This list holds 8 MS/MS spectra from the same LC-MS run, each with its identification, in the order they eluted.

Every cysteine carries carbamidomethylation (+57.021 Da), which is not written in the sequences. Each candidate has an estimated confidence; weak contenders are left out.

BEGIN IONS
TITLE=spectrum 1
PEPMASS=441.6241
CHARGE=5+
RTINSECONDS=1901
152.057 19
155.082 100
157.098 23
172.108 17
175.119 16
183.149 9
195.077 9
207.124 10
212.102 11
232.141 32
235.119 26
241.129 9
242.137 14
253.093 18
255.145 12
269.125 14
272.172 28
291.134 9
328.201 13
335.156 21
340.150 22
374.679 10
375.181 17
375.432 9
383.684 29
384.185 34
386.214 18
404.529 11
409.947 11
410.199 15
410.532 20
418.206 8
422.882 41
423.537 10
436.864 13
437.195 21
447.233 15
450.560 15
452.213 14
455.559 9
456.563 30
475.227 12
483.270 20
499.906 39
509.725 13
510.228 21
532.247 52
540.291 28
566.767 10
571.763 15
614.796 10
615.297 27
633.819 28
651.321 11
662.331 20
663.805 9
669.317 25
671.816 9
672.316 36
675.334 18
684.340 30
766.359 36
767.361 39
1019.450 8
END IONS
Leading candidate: NRGVKPNRGGDDTPAEGPNPR
Conf.: 90%
Interpreted peaks: 175.12: y1; 242.14: y4 2+; 255.15: y2-NH3; 269.13: GPN internal; 272.17: y2; 386.21: y3; 422.88: b12 3+; 452.21: PAEGP internal; 456.56: b13 3+; 483.27: y4; 540.29: y5; 633.82: b12 2+; 651.32: y6-H2O; 675.33: b13-H2O 2+; 684.34: b13 2+

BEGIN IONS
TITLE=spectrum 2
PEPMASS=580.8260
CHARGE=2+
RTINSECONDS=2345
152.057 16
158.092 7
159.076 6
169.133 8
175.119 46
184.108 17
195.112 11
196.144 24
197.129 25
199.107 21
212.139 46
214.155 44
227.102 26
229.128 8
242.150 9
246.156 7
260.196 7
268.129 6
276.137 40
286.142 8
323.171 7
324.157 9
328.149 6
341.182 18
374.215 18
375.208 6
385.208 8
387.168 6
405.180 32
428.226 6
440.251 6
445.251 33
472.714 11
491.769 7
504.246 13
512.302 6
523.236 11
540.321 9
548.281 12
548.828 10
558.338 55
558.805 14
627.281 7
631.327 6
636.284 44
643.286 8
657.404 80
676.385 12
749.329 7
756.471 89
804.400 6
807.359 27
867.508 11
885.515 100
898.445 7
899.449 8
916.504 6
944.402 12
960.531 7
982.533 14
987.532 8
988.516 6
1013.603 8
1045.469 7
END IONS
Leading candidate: M[+15.9949]KEVVIAGAAR
Conf.: 99%
Interpreted peaks: 158.09: y1-NH3; 175.12: y1; 212.14: b2-CH4SO; 229.13: y2-NH3; 242.15: IAG internal; 246.16: y2; 276.14: b2; 341.18: b3-CH4SO; 374.22: y4; 387.17: b3-H2O; 405.18: b3; 428.23: y5-NH3; 440.25: b4-CH4SO; 445.25: y5; 504.25: b4; 548.83: precursor-CH4SO 2+; 558.34: y6; 657.40: y7; 756.47: y8; 867.51: y9-H2O; 885.52: y9; 1013.60: y10

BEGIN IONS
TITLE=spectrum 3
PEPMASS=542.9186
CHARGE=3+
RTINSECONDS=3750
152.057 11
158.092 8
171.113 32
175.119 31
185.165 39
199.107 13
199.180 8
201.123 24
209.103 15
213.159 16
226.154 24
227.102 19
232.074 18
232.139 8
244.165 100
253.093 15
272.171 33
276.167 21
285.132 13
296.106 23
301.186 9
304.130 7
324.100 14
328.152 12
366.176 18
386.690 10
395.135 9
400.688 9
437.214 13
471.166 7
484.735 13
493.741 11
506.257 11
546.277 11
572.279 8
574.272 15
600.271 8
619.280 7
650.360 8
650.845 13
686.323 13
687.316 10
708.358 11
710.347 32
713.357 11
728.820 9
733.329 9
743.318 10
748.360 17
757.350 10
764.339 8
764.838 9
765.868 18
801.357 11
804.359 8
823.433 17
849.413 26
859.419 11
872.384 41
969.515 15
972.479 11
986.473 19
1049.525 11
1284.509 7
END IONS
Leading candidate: VACYFHTGGTTGMPK
Conf.: 90%
Interpreted peaks: 171.11: b2; 226.15: y2-H2O; 244.17: y2; 366.18: y8-NH3 2+; 395.14: ACY internal; 471.17: CYF internal; 484.74: y10-H2O 2+; 493.74: y10 2+; 728.82: y13 2+; 748.36: y8; 764.34: y14 2+; 764.84: y14 2+ isotope; 849.41: y9; 986.47: y10
Probably mixed in: LVADNSFYR/2 at m/z 542.77, with 175.12: y1; 213.16: b2; 572.28: y4; 686.32: y5; 801.36: y6; 872.38: y7

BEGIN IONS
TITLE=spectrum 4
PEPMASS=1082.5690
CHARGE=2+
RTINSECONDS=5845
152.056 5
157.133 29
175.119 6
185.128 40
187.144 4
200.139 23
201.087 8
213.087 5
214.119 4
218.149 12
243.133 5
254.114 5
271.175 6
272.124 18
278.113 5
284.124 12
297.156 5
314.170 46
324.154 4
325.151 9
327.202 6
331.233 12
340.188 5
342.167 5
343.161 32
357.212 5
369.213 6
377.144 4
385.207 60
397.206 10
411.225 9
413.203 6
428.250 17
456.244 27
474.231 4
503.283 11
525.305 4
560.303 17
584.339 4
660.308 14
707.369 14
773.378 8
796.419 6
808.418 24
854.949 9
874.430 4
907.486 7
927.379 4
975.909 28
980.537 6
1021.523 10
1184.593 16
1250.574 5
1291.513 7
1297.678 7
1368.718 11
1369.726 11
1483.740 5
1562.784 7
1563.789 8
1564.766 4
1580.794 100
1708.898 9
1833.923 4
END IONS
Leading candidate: AIEAAKPDAIYNVTFGGDLAK
Conf.: 99%
Interpreted peaks: 157.13: a2; 185.13: b2; 200.14: y2-H2O; 201.09: EA internal; 213.09: PD internal; 214.12: NV internal; 218.15: y2; 243.13: IE internal; 254.11: EAA-H2O internal; 271.18: AAK internal; 272.12: EAA internal; 278.11: YN internal; 284.12: PDA internal; 314.17: b3; 331.23: y3; 343.16: GGDL internal; 357.21: a4; 377.14: FGGD internal; 385.21: b4; 397.21: PDAI internal; 428.25: y4-H2O; 456.24: b5; 503.28: y5; 560.30: y6; 584.34: b6; 707.37: y7; 796.42: b8; 808.42: y8; 854.95: y16 2+; 907.49: y9; 980.54: b10; 1021.52: y10; 1184.59: y11; 1297.68: y12; 1368.72: y13; 1369.73: y13 isotope; 1483.74: y14; 1562.78: y15-H2O; 1563.79: y15-H2O isotope; 1580.79: y15; 1708.90: y16

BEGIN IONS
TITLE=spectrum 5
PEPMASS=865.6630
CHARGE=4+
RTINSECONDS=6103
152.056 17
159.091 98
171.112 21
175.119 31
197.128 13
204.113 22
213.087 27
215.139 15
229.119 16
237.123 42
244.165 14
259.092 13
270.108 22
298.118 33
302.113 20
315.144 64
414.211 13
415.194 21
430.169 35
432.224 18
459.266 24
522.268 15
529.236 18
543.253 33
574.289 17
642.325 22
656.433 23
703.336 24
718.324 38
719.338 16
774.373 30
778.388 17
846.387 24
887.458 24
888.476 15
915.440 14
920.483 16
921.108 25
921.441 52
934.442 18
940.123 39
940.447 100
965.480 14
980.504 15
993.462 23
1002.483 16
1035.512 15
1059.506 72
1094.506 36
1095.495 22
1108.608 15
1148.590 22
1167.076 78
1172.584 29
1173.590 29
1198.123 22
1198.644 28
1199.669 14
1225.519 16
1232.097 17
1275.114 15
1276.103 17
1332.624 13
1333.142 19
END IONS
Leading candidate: IDWQVGPDSEPAQLRIEGDKMTFQGTCQRP
Conf.: 90%
Interpreted peaks: 159.09: imm(W); 229.12: b2; 270.11: GPD internal; 414.21: WQV internal; 415.19: b3; 430.17: DWQ internal; 543.25: b4; 642.33: b5; 718.32: y6; 778.39: y20 3+; 846.39: y7; 921.11: y24 3+; 921.44: y24 3+ isotope; 940.12: y25 3+; 993.46: y8; 1094.51: y9; 1167.08: y20 2+; 1275.11: y22 2+; 1332.62: y23 2+

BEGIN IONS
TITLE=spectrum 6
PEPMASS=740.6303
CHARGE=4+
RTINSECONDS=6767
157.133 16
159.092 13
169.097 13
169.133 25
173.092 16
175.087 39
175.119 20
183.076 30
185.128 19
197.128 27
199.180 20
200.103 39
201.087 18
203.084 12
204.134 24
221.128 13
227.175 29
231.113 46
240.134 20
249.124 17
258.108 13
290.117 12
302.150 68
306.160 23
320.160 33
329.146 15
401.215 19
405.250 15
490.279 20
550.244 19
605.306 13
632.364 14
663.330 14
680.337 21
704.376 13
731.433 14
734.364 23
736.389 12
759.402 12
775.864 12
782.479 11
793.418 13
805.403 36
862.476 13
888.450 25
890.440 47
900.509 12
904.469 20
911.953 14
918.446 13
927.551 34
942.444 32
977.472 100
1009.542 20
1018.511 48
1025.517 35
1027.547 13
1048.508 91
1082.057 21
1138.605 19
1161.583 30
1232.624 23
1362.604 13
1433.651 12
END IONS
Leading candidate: [-17.0265]-QVAMHIAAVNPAALSEAEMDPVVVEKEK
Conf.: 90%
Interpreted peaks: 550.24: b5; 632.36: y5; 663.33: b6; 731.43: y6; 734.36: b7; 805.40: b8; 904.47: b9; 927.55: y8; 1018.51: b10

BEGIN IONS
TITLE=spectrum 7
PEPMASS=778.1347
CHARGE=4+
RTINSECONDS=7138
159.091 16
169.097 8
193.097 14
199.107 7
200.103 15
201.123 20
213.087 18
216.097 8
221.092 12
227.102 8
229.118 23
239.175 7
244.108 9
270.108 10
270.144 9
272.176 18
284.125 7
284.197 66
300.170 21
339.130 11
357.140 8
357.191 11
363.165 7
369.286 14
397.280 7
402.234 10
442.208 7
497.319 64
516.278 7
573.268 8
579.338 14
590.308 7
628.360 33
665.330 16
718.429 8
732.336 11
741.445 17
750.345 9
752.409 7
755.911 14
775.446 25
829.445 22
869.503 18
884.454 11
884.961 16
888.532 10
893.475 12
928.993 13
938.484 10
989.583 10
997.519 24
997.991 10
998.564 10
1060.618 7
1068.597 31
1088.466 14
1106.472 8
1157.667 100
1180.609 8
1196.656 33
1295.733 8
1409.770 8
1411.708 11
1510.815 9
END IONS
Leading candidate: IWGYETPDGSFAQFTNVQAQQLMPRPK
Conf.: 99%
Interpreted peaks: 159.09: imm(W); 193.10: GY-CO internal; 199.11: TP internal; 200.10: AQ internal; 213.09: PD internal; 216.10: TN internal; 221.09: GY internal; 244.11: WG internal; 270.11: PDG internal; 272.18: a2; 300.17: b2; 357.14: PDGS internal; 357.19: b3; 363.17: FTN internal; 497.32: y4; 628.36: y5; 732.34: b6-H2O; 741.45: y6; 750.35: b6; 755.91: y13 2+; 829.45: y14 2+; 869.50: y7; 884.96: y15-NH3 2+; 893.48: y15 2+; 928.99: y16 2+; 1068.60: y9; 1088.47: b10-H2O; 1106.47: b10; 1196.66: y10; 1295.73: y11; 1409.77: y12; 1510.82: y13
Probably mixed in: EVLPEGWLSADTVWHVNPTGK/3 at m/z 779.06, with 229.12: b2; 402.23: y4; 516.28: y5; 752.41: y7; 938.48: y8

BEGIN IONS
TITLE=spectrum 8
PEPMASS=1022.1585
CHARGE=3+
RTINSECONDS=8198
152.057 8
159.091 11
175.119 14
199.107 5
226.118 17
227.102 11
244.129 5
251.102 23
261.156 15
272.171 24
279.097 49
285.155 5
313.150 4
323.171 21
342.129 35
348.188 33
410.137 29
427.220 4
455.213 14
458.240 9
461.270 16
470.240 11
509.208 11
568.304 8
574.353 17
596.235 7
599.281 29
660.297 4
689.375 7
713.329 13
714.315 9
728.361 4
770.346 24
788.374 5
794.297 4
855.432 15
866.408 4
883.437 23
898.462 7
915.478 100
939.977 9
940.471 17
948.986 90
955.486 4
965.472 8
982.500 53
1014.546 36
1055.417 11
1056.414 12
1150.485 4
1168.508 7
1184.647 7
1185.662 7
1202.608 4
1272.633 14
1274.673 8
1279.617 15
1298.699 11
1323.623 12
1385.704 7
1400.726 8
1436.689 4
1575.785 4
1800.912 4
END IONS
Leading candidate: DYMVSSEWGLPPQFENGIVPEDLLSNK
Conf.: 99%
Interpreted peaks: 159.09: imm(W); 199.11: PE-CO internal; 226.12: PQ internal; 227.10: PE internal; 244.13: y2-NH3; 251.10: a2; 261.16: y2; 279.10: b2; 285.16: NGI internal; 323.17: PPQ internal; 342.13: PED internal; 348.19: y3; 410.14: b3; 455.21: PEDL internal; 458.24: y8 2+; 461.27: y4; 470.24: PPQF internal; 509.21: b4; 574.35: y5; 596.24: b5; 599.28: PPQFE internal; 689.38: y6; 713.33: PPQFEN internal; 794.30: b7-H2O; 898.46: y8-NH3; 915.48: y8; 939.98: y17-H2O 2+; 940.47: y17-NH3 2+; 948.99: y17 2+; 1014.55: y9; 1055.42: b9; 1056.41: b9 isotope; 1150.49: b10-H2O; 1168.51: b10; 1184.65: y11; 1298.70: y12

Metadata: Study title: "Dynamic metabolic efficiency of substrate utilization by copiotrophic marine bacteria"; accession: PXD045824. Species in the dataset: Alteromonas macleodii and Ruegeria pomeroyi DSS-3. The sample: strain: DSS-3; material: cells; medium: glucose + acetate. The digestion used trypsin. Acquired on Orbitrap Fusion.